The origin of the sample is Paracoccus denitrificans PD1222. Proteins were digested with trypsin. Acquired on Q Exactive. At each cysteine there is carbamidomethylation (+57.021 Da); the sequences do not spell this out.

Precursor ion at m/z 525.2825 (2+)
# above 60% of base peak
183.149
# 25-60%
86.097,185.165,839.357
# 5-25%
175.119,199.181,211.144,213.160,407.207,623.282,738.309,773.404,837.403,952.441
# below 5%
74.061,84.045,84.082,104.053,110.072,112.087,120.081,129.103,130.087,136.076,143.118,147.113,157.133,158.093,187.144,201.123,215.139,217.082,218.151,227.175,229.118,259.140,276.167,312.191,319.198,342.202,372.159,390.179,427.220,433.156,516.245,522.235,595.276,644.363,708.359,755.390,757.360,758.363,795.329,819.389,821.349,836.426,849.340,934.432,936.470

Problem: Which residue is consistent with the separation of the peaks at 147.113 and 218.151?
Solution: The step is 71.038; alanine (A) has residue mass 71.037 and matches it.

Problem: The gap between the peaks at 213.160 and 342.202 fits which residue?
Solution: Difference 129.042, in line with glutamate (E) (residue mass 129.043).

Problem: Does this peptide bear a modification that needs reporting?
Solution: Yes, report oxidation on M5.

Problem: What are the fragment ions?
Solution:
* 147.113 = y1 +K
* 218.151 = y2 +A
* 319.198 = y3 +T
* 595.276 = y5 +M(ox)E
* 708.359 = y6 +L
* 837.403 = y7 +E
* 936.470 = y8 +V
* 213.160 = b2 +LV
* 342.202 = b3 +E
* 129.103 = y1-H2O
* 130.087 = y1-NH3
* 201.123 = y2-NH3
* 644.363 = y6-CH4SO
* 773.404 = y7-CH4SO
* 819.389 = y7-H2O
* 185.165 = a2
* 74.061 = immonium T
* 84.045 = immonium E-H2O
* 84.082 = immonium K-NH3
* 86.097 = immonium L/I
* 104.053 = immonium M

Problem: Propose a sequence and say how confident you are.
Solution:
1. LVELM(ox)ETAK (confidence 99%)

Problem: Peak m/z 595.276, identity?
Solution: Identity of m/z 595.276: y5 - the last 5 residues (METAK), charge 1+.

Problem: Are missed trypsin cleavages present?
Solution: No.